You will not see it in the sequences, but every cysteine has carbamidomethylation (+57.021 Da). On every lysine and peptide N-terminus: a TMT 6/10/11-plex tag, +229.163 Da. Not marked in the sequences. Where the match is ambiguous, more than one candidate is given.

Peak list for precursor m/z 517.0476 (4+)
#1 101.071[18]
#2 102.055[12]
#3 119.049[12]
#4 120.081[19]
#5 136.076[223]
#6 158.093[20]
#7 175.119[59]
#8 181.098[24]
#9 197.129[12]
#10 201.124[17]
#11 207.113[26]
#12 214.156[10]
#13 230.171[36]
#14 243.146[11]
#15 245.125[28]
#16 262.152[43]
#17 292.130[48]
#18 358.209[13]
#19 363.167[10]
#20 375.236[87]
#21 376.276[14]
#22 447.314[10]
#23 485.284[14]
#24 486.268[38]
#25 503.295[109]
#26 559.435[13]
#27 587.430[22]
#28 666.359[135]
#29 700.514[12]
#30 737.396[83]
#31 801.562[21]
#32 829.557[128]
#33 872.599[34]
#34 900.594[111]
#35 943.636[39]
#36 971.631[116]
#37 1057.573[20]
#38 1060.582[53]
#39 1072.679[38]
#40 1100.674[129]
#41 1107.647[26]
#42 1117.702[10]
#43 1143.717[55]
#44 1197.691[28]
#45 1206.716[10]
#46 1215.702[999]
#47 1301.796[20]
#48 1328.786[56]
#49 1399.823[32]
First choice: KLEAAEDIAYQLSR (confidence 99%)
Formula: C86[13C]8H155N21[15N]2O28
Precursor mass error: -0.4 ppm
Explained intensity: 90%
Backbone bonds with an ion: 13 of 13
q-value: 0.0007
Matched peaks:
#1 101.071[18] immonium Q
#2 102.055[12] immonium E
#3 119.049[12] ?
#4 120.081[19] ?
#5 136.076[223] immonium Y
#6 158.093[20] y1-NH3
#7 175.119[59] y1
#8 181.098[24] ?
#9 197.129[12] ?
#10 201.124[17] internal-LS
#11 207.113[26] ?
#12 214.156[10] ?
#13 230.171[36] intact tag
#14 243.146[11] y4-H2O²⁺
#15 245.125[28] y2-NH3
#16 262.152[43] y2
#17 292.130[48] internal-YQ
#18 358.209[13] y3-NH3
#19 363.167[10] internal-AYQ
#20 375.236[87] y3
#21 376.276[14] ?
#22 447.314[10] ?
#23 485.284[14] y4-H2O
#24 486.268[38] y4-NH3
#25 503.295[109] y4
#26 559.435[13] a1
#27 587.430[22] b1
#28 666.359[135] y5
#29 700.514[12] b2
#30 737.396[83] y6
#31 801.562[21] a3
#32 829.557[128] b3
#33 872.599[34] a4
#34 900.594[111] b4
#35 943.636[39] a5
#36 971.631[116] b5
#37 1057.573[20] ?
#38 1060.582[53] ?
#39 1072.679[38] a6
#40 1100.674[129] b6
#41 1107.647[26] ?
#42 1117.702[10] ?
#43 1143.717[55] ?
#44 1197.691[28] b7-H2O
#45 1206.716[10] ?
#46 1215.702[999] b7
#47 1301.796[20] ?
#48 1328.786[56] b8
#49 1399.823[32] b9

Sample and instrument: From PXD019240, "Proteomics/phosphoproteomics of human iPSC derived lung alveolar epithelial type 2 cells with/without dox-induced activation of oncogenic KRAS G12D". Taxon: Homo sapiens. Sample details: strain: iPSC line with NKX2-1 GFP and SFTPC tdTomato reporters; material: iPSC-derived alveolar epithelial type 2 cells; genotype: doxycycline-inducible KRAS G12D in AAVS1; extract: whole proteome; tmt mix: doxycycline vs vehicle. Proteins were subjected to digestion with trypsin. The instrument in this experiment was Q Exactive HF-X. Fragment m/z values are singly charged equivalents where a charge could be assigned, and as recorded otherwise.